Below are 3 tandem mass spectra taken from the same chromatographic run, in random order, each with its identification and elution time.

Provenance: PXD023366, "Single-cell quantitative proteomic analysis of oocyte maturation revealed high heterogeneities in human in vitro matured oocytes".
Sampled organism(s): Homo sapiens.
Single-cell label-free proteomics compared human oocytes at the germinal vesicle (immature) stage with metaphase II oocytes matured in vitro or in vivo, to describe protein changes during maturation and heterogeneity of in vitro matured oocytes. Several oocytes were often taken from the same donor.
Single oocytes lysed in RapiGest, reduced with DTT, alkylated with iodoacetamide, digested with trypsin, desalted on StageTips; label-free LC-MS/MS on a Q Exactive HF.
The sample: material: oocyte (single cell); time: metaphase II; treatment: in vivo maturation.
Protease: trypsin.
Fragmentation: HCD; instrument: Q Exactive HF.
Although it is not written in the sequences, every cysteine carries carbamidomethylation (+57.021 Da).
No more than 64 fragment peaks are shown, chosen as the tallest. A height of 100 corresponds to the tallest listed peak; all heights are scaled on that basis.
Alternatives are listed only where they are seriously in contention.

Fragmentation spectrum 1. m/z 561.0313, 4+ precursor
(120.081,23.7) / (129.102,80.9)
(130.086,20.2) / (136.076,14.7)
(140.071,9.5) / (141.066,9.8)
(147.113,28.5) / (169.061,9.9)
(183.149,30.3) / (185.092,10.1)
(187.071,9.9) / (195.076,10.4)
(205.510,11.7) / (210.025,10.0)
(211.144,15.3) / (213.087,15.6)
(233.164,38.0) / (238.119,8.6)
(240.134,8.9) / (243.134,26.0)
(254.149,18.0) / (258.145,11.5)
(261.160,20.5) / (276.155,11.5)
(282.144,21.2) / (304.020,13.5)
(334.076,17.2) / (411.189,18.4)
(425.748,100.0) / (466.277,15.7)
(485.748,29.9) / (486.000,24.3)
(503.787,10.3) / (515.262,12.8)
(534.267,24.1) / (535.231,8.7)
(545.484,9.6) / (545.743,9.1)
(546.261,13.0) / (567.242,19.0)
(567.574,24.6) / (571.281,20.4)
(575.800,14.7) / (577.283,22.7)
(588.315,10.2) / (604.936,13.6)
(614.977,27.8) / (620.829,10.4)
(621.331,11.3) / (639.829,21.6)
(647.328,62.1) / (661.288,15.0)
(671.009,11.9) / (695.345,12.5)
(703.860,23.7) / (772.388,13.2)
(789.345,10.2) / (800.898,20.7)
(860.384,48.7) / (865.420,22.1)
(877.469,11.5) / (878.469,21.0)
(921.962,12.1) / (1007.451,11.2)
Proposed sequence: ETAPLEGHQQQGDERVPPPR, probability 99%
Labelled peaks:
- y4, 466.277
- y7++, 425.748
- y10++, 575.800
- y11++, 639.829
- y12++, 703.860
- y13++, 772.388
- y13+++, 515.262
- y14++, 800.898
- y14+++, 534.267
- y15++, 865.420
- y15+++, 577.283
- y16++, 921.962
- y16+++, 614.977
- y17+++, 647.328
- y17++++, 485.748
- y18+++, 671.009
- b10++, 546.261
- y12-NH3++, 695.345
- b2-H2O, 213.087
- y17++++ iso1, 486.000
RT (min): 10.4

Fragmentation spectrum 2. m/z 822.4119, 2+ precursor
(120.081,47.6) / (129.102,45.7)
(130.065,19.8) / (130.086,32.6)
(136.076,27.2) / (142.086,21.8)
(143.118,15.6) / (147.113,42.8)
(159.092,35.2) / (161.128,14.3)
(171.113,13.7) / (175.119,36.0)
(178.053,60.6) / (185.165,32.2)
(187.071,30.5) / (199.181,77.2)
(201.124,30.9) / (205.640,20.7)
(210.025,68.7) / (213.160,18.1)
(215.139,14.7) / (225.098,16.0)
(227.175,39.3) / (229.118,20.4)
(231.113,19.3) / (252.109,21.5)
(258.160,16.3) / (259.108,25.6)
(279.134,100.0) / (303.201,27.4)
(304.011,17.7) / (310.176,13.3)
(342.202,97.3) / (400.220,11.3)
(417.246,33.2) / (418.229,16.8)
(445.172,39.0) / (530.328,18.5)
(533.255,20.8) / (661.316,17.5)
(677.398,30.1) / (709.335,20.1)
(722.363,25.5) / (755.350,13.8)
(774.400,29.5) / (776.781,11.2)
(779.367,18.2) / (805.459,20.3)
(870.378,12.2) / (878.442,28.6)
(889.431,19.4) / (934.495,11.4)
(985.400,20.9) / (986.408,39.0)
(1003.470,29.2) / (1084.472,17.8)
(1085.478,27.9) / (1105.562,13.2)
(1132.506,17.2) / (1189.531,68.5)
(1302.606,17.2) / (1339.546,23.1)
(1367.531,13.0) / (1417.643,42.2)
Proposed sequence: ILDLGENDLQDDGVK, probability 99%
Labelled peaks:
- y1, 147.113
- y3, 303.201
- y4, 418.229
- y5, 533.255
- y6, 661.316
- y7, 774.400
- y8, 889.431
- y9, 1003.470
- y10, 1132.506
- y11, 1189.531
- y12, 1302.606
- y13, 1417.643
- b2, 227.175
- b3, 342.202
- y1-H2O, 129.102
- y1-NH3, 130.086
- y4-H2O, 400.220
- a2, 199.181
RT (min): 48.8

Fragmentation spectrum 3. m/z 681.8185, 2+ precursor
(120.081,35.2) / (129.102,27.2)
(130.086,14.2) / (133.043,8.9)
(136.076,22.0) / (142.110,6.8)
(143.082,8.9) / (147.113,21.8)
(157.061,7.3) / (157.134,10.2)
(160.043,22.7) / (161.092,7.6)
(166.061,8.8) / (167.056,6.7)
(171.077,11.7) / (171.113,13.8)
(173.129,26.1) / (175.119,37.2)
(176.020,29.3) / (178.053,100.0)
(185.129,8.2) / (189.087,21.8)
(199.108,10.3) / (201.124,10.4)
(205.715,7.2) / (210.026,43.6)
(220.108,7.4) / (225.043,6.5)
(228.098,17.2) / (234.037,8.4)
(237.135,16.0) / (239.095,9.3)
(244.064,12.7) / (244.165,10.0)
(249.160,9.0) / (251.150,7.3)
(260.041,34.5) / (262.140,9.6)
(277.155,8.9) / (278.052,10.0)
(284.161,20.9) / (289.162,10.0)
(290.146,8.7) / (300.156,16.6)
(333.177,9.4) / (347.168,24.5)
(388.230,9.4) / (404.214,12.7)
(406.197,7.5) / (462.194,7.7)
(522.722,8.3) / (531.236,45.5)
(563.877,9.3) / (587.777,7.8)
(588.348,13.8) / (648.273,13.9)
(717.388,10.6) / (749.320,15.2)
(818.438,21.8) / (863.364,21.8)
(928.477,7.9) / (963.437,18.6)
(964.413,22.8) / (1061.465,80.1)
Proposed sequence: TSLPTNTWDGDR, probability 99%
Labelled peaks:
- y1, 175.119
- y2, 290.146
- y3, 347.168
- y4, 462.194
- y5, 648.273
- y6, 749.320
- y7, 863.364
- y8, 964.413
- y9, 1061.465
- y9++, 531.236
- y10++, 587.777
- b2, 189.087
- y9-NH3++, 522.722
- b2-H2O, 171.077
- b3-H2O, 284.161
- a2, 161.092
RT (min): 25.3